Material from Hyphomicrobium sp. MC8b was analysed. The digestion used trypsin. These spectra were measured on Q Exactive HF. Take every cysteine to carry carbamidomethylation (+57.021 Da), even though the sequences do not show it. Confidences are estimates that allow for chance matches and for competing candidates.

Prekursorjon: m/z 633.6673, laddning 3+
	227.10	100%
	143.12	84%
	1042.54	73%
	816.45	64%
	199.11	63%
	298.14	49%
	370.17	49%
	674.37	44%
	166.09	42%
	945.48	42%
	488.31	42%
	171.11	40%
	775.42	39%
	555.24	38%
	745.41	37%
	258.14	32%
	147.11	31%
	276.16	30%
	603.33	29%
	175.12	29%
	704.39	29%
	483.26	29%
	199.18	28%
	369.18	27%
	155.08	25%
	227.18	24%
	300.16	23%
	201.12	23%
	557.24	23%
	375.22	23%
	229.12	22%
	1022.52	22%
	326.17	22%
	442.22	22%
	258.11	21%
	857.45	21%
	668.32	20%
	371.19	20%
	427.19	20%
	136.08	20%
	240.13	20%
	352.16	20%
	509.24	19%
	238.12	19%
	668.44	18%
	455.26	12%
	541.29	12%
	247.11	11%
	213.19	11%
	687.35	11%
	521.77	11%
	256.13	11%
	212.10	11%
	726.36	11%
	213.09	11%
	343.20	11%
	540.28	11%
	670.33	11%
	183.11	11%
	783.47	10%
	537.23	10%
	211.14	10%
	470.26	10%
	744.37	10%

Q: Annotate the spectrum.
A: a2 = 143.12 | y1 = 147.11 | b2 = 171.11 | int. GPG = 212.10 | int. PGT-H2O = 238.12 | int. PGT = 256.13 | int. AAD = 258.11 | y2-H2O = 258.14 | y2 = 276.16 | int. PEA = 298.14 | int. ADL = 300.16 | int. PEAA = 369.18 | int. PGTN = 370.17 | y3 = 375.22 | int. PGTNI = 483.26 | y4 = 488.31 | y10^2 = 521.77 | int. PEAAAD = 555.24 | y5 = 603.33 | y6 = 674.37 | b8-H2O = 726.36 | b8 = 744.37 | y7 = 745.41 | y8 = 816.45 | b9 = 857.45 | y9 = 945.48 | y10 = 1042.54

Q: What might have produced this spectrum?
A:
1. AVFGPGTNIPEAAADLVEK (99%)

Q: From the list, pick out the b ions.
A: b2, b8 and b9.

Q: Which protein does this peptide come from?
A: Methylmalonyl-CoA mutase (SAMN04488557_0723, A0A1I7MXX6, Hyphomicrobium facile), residues 692 to 710 (other genes whose proteins hold it: 1).

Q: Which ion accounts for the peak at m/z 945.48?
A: m/z 945.48 is labelled y9, which refers to the last 9 residues (EAAADLVEK), charge 1+.